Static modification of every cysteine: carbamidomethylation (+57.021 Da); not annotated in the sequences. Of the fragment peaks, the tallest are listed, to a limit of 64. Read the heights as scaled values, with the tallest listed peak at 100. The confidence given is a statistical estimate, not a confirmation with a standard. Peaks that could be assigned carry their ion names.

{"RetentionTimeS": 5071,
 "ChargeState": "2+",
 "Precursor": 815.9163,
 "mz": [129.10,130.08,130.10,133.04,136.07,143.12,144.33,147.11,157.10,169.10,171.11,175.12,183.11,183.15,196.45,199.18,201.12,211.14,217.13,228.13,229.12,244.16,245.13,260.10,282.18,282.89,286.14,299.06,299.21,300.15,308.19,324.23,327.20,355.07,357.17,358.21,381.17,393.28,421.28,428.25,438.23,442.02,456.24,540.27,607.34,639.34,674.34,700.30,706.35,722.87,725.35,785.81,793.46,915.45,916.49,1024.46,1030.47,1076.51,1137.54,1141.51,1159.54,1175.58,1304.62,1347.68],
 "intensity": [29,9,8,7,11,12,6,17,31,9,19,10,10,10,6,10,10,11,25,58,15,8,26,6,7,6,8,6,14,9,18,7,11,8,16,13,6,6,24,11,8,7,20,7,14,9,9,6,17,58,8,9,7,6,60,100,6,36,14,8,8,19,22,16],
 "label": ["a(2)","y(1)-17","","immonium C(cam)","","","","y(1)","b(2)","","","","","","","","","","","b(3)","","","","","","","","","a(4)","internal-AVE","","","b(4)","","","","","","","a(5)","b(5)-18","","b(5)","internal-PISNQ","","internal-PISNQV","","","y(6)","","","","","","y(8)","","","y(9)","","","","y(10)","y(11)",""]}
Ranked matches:
* GVAVEVCPISNQVMK (prob. 99%)
Modifications: only the fixed ones | Error: -2.3 ppm | Share of listed intensity explained: 39% | Cleavages seen: 8 of 14 | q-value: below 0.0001 | Species: Sparus aurata | Precursor neutral mass: 1629.818 Da | Stretches of unproven order: G1-V2, P8-I9, S10-M14

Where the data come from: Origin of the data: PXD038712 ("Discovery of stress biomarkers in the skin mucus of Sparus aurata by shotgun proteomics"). The sample was sourced from Sparus aurata. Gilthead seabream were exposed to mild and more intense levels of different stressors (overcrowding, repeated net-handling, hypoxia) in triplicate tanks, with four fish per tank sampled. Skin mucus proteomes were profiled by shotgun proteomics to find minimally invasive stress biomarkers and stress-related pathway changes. Sample conditions: material: skin mucus; treatment: repeated net-handling. Enzymatic digestion was performed using trypsin. MS used: Q Exactive.